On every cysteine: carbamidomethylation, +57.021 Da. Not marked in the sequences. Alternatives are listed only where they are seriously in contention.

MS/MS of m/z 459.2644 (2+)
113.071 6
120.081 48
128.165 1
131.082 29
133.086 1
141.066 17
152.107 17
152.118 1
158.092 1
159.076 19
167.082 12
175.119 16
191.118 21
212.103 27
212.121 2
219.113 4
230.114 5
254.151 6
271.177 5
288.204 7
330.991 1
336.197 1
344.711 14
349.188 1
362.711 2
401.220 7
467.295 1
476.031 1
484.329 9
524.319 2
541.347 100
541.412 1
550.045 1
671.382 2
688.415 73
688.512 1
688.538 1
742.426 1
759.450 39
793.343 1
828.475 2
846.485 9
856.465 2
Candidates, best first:
1. ASAFGK(cr)LR, firm
Monoisotopic mass: 916.5131 Da
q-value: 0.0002
From protein: Phosphoenolpyruvate-protein phosphotransferase (ptsI, P08839)
Protein positions: 380-387
Species: Escherichia coli
Fragment matches: imm. F (120.081) | a2 (131.082) | b2-H2O (141.066) | y1-NH3 (158.092) | b2 (159.076) | y1 (175.119) | internal AF-CO (191.118) | b3-H2O (212.103) | internal AF (219.113) | b3 (230.114) | internal GK(cr) (254.151) | y4(2+) (271.177) | y2 (288.204) | y5-NH3(2+) (336.197) | y5(2+) (344.711) | internal FGK(cr) (401.220) | y3-NH3 (467.295) | y3 (484.329) | y4-NH3 (524.319) | y4 (541.347) | y5-NH3 (671.382) | y5 (688.415) | y6-NH3 (742.426) | y6 (759.450) | y7-H2O (828.475) | y7 (846.485)

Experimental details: The sample derives from Escherichia coli. Sample details: material: whole-cell protein; genotype: wild type; extract: crotonyl-lysine peptide enrichment. Digestion enzyme: trypsin. MS2 spectra: HCD, acquired on Q Exactive.